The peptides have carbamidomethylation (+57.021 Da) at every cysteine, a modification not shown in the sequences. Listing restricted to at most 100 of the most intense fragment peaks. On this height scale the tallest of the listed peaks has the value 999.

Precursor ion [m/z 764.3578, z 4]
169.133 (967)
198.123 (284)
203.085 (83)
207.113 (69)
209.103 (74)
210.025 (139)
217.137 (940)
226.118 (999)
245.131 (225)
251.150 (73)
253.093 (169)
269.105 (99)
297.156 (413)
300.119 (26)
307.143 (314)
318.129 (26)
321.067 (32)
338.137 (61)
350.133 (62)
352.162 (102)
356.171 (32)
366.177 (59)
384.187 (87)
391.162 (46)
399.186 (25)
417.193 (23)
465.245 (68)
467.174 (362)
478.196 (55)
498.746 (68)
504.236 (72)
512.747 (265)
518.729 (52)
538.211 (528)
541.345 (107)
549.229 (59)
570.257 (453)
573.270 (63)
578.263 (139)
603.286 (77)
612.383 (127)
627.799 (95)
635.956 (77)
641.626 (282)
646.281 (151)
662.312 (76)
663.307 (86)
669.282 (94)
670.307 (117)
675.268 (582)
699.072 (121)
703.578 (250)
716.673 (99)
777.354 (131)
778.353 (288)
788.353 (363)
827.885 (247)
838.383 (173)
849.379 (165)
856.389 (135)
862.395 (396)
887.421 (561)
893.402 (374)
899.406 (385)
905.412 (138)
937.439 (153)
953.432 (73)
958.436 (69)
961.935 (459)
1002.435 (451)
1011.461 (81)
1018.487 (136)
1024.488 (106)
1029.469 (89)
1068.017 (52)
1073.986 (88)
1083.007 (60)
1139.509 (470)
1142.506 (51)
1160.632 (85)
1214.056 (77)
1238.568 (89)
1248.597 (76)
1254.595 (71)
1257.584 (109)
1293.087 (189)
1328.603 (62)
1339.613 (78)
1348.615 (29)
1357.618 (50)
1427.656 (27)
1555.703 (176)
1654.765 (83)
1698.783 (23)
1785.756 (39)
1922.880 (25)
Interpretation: IMPQASFDQLHMVSETVHDVLHACCK with an M+1 precursor
Estimated confidence: 0.65
Also possible: IMPQASFDQ(deam)LHMVSETVHDVLHACCK (0.20)
The 1 Da shift has two readings: isotope or deamidation.
Fragment matches (best match): int. PQ (226.118) | a2 (217.137) | y5 (675.268) | y7 (887.421) | y4 (538.211) | y9 (1139.509) | y16++ (961.935) | y9++ (570.257) | int. PQA (297.156) | y15++ (893.402) | y6 (788.353) | y3 (467.174) | y2 (307.143) | y13++ (778.353) | int. PQ-CO (198.123) | y16+++ (641.626) | y14++ (827.885) | b2 (245.131) | y13 (1555.703) | y21+++ (838.383) | int. HD (253.093) | b15-NH3++ (849.379) | int. PQASFD (646.281) | y17++ (1018.487) | int. VHD (352.162) | int. HM (269.105) | y10 (1238.568) | y18-NH3++ (1073.986) | int. PQAS (384.187) | y14 (1654.765) | y11 (1339.613) | int. HA (209.103) | int. LH (251.150) | int. HDVL (465.245) | int. SFD (350.133) | y5++ (338.137) | int. SFDQ (478.196) | int. FDQ (391.162) | int. CC (321.067) | int. SET (318.129) | int. SET-H2O (300.119) | y16 (1922.880)

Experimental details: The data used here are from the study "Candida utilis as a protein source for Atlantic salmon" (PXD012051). The sample analysed here came from Salmo salar. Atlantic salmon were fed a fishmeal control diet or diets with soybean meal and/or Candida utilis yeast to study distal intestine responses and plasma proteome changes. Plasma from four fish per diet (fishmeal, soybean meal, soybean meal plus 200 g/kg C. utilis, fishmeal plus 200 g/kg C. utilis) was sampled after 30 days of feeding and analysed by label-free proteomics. Recorded for this sample: material: blood plasma. The enzyme used for digestion was trypsin. Spectra were acquired on Q Exactive.